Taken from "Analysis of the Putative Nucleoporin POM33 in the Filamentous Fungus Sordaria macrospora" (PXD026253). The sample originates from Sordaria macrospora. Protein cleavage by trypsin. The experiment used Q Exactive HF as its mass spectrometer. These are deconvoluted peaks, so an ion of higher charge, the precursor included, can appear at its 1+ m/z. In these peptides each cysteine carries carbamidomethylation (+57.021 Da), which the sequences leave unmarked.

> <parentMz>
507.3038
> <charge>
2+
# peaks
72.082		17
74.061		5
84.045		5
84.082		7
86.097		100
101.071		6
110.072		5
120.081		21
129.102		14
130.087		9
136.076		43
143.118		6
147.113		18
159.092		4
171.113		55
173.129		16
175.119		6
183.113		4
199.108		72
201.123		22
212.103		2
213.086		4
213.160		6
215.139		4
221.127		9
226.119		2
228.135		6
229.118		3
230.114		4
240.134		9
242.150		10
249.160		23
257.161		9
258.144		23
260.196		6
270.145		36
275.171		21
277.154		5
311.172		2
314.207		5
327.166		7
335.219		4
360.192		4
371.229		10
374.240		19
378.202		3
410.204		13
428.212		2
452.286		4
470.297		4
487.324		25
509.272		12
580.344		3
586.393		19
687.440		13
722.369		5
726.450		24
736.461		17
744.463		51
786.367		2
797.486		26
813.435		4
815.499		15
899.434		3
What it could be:
1. [Formyl]-GIAGTVLVQK	0.90
Calculated monoisotopic mass: 1012.5917 Da
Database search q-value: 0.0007
Species: Sordaria macrospora
Measured neutral mass: 1012.593 Da
Order not shown by the fragments: G1-I2
Fragment assignments: 72.082 [immonium V]; 74.061 [immonium T]; 84.045 [immonium Q-NH3]; 84.082 [immonium K-NH3]; 86.097 [immonium L/I]; 101.071 [immonium Q]; 129.102 [y1-H2O]; 130.087 [y1-NH3]; 147.113 [y1]; 171.113 [a2]; 173.129 [int(TV-CO)]; 183.113 [int(TV-H2O)]; 199.108 [b2]; 201.123 [int(TV)]; 212.103 [int(AGT-H2O)]; 213.160 [int(VL)]; 228.135 [int(VQ)]; 230.114 [int(AGT)]; 242.150 [a3]; 257.161 [y2-H2O]; 258.144 [y2-NH3]; 270.145 [b3]; 275.171 [y2]; 314.207 [int(TVL)]; 327.166 [b4]; 335.219 [y6-H2O++]; 371.229 [int(GTVL)]; 374.240 [y3]; 410.204 [b5-H2O]; 428.212 [b5]; 470.297 [y4-NH3]; 487.324 [y4]; 509.272 [b6-H2O]; 586.393 [y5]; 687.440 [y6]; 726.450 [y7-H2O]; 744.463 [y7]; 797.486 [y8-H2O]; 815.499 [y8]